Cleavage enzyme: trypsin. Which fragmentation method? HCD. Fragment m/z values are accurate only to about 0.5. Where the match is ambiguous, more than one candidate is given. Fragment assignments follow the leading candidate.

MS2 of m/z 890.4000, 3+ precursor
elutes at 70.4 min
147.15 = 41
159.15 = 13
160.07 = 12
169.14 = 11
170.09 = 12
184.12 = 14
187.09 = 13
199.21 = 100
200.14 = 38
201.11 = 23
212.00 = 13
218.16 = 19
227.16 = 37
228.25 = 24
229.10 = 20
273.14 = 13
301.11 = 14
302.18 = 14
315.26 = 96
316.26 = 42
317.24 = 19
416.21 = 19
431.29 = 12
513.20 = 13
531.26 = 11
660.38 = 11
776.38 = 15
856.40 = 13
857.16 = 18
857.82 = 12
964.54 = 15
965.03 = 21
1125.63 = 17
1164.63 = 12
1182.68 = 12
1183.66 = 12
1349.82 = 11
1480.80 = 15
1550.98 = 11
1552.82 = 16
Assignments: 147.15 y1 +K; 218.16 y2 +A; 315.26 y3 +P; 660.38 y6 +TED; 227.16 b2 +LL; 1183.66 b10-H2O; 199.21 a2; 159.15 immonium W
Proposed sequence: LLNNWDVC(cam)ADM(cam)VGTFTDTEDPAK
Probability: 10%
Other possibilities: LLNNWDVC(cam)ADMVGTFTD(cam)TEDPAK (confidence 5%); (cam)-LLNNWDVC(cam)ADMVGTFTDTEDPAK (confidence 5%); LLNNWD(cam)VC(cam)ADMVGTFTDTEDPAK (confidence 5%); other (confidence 75%)
These differ only in where the modification sits.
Observed mass: 2668.178 Da